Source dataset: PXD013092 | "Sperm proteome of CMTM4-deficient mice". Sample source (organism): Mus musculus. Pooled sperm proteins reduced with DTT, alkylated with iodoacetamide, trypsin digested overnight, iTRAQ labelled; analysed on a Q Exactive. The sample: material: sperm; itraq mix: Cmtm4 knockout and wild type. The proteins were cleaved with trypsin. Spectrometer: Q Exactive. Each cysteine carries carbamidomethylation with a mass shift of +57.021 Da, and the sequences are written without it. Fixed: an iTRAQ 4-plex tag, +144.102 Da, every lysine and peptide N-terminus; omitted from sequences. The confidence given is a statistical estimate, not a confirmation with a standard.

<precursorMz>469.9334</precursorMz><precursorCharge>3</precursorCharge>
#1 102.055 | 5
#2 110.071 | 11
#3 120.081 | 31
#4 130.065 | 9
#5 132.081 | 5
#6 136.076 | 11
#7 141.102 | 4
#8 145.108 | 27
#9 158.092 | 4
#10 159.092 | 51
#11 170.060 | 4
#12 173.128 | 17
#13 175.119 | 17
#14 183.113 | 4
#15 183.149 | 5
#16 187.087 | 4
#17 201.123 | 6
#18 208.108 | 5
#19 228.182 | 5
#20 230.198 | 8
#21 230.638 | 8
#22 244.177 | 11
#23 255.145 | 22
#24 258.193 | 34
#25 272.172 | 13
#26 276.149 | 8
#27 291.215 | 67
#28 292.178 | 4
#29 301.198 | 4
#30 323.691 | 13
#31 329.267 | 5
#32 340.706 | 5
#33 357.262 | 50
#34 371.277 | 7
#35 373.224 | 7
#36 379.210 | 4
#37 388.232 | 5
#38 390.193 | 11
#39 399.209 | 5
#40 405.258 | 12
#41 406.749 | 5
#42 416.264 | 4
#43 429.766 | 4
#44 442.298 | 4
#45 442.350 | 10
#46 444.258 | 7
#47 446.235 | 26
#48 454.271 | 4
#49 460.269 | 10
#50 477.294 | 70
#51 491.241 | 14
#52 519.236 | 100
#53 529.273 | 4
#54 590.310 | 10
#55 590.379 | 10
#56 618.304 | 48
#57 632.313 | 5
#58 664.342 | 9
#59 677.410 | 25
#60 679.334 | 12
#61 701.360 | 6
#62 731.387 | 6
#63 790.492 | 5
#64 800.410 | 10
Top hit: MNEVISLWK (secure)
Formula: C59[13C]6H106N14[15N]2O16S; Error: -3.7 ppm; Matched intensity: 54%; Bond coverage: 8 of 8; From protein: Spectrin alpha chain, non-erythrocytic 1 (Sptan1, P16546); Location: 653-661; Order taken from the database: none
Explained peaks: E immonium (102.055); intact tag (145.108); W immonium (159.092); int IS-CO (173.128); int IS-H2O (183.113); int IS (201.123); y_2-NH3++ (230.638); b_1 (276.149); y_1 (291.215); b_2 (390.193); y_2-NH3 (460.269); y_2 (477.294); a_3 (491.241); b_3 (519.236); a_4 (590.310); y_3 (590.379); b_4 (618.304); y_4 (677.410); b_5 (731.387); y_5 (790.492); b_6-H2O (800.410)